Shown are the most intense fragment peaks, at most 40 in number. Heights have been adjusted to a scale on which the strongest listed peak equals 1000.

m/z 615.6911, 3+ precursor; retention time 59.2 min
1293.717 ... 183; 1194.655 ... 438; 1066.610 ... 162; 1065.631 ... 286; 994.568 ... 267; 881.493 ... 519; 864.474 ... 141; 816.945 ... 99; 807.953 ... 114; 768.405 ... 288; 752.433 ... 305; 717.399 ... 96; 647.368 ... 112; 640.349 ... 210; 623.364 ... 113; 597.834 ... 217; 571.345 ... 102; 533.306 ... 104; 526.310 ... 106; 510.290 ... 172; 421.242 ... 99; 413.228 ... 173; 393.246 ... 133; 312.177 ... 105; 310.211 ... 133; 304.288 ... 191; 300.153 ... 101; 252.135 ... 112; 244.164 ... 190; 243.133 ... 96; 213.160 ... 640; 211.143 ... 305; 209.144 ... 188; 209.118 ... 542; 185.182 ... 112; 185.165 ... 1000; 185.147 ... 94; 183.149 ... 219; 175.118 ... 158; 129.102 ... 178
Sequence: VLEPLVEAILQNLTHR
Match probability: 99%
Also possible: none close
Calculated mass: 1844.0520 Da
Error: -0.3 ppm
Matched intensity: 75%
Cleavages seen: 13 of 15
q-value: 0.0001
Species: Toxoplasma gondii
Residues the ladder does not order: V1-L2, P4-L5
Fragment ions: y1 175.118; y2 312.177; y3 413.228; y4 526.310; y5 640.349; y6 768.405; y7 881.493; y8 994.568; y9 1065.631; y9^2+ 533.306; y10 1194.655; y10^2+ 597.834; y11 1293.717; y11^2+ 647.368; y13^2+ 752.433; y14^2+ 816.945; b2 213.160; y7-17 864.474; y14-18^2+ 807.953; b4-18 421.242; a2 185.165; PL-28 internal 183.149; PL internal 211.143; LE internal 243.133; VEA internal 300.153; PLV internal 310.211; PLVEA internal 510.290

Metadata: The sample analysed here came from Toxoplasma gondii GT1. Sample conditions: material: tachyzoites. Proteins were digested with trypsin. Mass spectrometer: Q Exactive.